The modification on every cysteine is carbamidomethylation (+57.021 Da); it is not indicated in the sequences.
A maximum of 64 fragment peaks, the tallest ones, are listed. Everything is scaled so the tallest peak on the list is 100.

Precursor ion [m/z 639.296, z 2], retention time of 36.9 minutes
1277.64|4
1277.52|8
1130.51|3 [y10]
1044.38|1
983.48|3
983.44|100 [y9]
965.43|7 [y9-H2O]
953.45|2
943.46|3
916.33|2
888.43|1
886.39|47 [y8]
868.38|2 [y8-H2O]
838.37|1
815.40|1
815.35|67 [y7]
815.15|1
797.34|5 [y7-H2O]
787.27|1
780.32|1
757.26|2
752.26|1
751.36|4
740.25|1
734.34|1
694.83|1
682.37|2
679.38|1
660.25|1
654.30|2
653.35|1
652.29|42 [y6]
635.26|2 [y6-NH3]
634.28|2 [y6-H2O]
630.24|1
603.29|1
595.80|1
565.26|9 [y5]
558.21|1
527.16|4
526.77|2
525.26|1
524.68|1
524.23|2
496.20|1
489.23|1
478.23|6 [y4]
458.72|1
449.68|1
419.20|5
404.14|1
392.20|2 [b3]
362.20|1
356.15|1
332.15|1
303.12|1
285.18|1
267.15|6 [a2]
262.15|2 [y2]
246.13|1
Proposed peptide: FFPAYSSSESR
P(correct): 99%
Formula: C58H80N14O19
Share of listed intensity explained: 79%
Bonds covered: 8 of 10
Neutral mass: 1276.577 Da

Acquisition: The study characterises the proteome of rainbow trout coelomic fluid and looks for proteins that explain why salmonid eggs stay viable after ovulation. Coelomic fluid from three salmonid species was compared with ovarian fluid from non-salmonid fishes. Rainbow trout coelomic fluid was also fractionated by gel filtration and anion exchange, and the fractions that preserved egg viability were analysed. Protease for the digest: trypsin. The instrument in this experiment was timsTOF Pro.